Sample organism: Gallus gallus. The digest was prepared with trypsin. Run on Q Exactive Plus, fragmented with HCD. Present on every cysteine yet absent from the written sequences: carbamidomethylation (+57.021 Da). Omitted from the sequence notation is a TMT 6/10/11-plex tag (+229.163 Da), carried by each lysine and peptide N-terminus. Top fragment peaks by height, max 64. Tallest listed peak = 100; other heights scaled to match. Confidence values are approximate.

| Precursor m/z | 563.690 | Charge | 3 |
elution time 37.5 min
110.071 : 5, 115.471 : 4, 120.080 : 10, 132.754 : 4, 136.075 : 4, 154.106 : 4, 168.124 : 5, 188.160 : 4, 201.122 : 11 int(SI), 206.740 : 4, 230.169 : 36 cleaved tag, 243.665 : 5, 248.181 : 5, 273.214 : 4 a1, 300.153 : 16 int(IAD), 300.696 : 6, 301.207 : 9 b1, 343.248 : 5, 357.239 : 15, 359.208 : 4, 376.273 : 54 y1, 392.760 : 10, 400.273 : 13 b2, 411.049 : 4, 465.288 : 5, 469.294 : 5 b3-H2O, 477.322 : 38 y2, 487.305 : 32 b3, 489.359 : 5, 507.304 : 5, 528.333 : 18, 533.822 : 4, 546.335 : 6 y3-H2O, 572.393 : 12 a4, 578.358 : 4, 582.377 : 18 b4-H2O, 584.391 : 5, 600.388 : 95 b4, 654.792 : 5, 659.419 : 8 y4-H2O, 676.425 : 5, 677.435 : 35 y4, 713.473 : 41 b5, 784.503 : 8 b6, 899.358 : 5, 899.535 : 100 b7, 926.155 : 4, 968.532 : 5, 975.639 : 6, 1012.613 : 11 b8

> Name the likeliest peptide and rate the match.
AVSIIADLLSTK
Assignment confidence: 0.99

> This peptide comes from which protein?
Unconventional myosin-Id (MYO1D, A0A8V0ZQP1), residues 310 to 321.

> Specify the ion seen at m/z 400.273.
The peak at m/z 400.273 is b2: the first 2 residues (AV), charge 1+.